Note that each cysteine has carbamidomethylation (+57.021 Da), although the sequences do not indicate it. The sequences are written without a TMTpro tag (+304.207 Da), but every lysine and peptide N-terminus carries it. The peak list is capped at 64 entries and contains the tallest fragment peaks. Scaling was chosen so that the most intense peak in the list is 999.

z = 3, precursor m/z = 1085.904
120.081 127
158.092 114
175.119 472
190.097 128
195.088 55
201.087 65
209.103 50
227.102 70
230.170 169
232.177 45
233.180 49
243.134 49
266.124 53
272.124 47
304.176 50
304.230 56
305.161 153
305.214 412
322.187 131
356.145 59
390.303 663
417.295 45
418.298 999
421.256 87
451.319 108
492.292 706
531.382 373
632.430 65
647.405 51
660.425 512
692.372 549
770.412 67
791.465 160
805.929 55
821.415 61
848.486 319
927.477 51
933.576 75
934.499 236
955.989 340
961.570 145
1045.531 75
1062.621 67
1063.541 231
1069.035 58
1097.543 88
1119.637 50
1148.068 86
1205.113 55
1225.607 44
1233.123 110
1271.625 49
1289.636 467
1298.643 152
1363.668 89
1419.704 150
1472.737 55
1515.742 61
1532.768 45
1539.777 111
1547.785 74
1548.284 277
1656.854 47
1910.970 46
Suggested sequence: ILEMGITGPEGHALSRPEELEAEAVFR
ID confidence: 99%
Modified residues: only the fixed ones
Molecular formula: C137[13C]7H232N36[15N]2O45S
Calculated mass: 3254.6930 Da
Bond coverage: 22 of 26
From protein: Dihydropyrimidinase-related protein 1 (Crmp1, Q62950)
Protein positions: 212-238
Organism: Rattus norvegicus
Observed mass: 3254.690 Da
Marked peaks: 120.081 [F immonium], 158.092 [y1-NH3], 175.119 [y1], 195.088 [int GH], 201.087 [int EA], 209.103 [int HA], 227.102 [int PE], 243.134 [int LE], 266.124 [int GHA], 272.124 [int AEA], 304.176 [y2-H2O], 305.161 [y2-NH3], 305.214 [cleaved tag], 322.187 [y2], 356.145 [int PEE], 390.303 [a1], 418.298 [b1], 421.256 [y3], 492.292 [y4], 531.382 [b2], 632.430 [a3], 660.425 [b3], 692.372 [y6], 770.412 [b12^2], 791.465 [b4], 805.929 [b13^2], 821.415 [y7], 848.486 [b5], 927.477 [y16^2], 933.576 [a6], 934.499 [y8], 955.989 [y17^2], 961.570 [b6], 1045.531 [y9-H2O], 1062.621 [b7], 1063.541 [y9], 1069.035 [y19^2], 1097.543 [y20^2], 1119.637 [b8], 1148.068 [y21^2], 1233.123 [y23^2], 1271.625 [y11-H2O], 1289.636 [y11], 1298.643 [y24^2], 1419.704 [y26^2], 1515.742 [y13-NH3], 1532.768 [y13], 1910.970 [y17]

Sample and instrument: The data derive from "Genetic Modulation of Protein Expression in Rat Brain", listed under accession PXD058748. The sample was prepared from Rattus norvegicus. The peptides come from proteins digested with trypsin. Spectra from Orbitrap Fusion, fragmentation method HCD.